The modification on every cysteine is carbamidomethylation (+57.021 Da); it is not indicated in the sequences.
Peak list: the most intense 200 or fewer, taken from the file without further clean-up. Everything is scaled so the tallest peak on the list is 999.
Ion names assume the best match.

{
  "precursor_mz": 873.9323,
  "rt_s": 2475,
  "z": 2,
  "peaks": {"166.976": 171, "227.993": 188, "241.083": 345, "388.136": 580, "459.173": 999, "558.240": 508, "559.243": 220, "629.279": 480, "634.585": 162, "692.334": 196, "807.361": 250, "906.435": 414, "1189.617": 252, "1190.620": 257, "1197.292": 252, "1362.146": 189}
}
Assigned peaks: y7 = 692.334; y8 = 807.361; y9 = 906.435; y12 = 1189.617; b3 = 388.136; b4 = 459.173; b5 = 558.240; b6 = 629.279; b2-H2O = 241.083; b5 M+1 = 559.243; y12 M+1 = 1190.620
What it could be:
1) (+42.01)-SEEAVALVVDNGSGMVK: 90%
PTMs: acetylation on the N-terminus
Elemental formula: C73H123N19O28S
Precursor mass error: -0.3 ppm
Bonds covered: 7 of 16
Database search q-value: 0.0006
Precursor neutral mass: 1745.850 Da
Order taken from the database: S1-E3, L7-V8, N11-K17

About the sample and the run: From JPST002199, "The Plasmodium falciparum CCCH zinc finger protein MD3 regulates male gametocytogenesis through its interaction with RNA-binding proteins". BioID proximity labelling in gametocytes, streptavidin enrichment of biotinylated proteins, then LC-MS/MS proteomics. Experimental condition: organism: Plasmodium falciparum. The digestion used trypsin. Fragmentation used: HCD.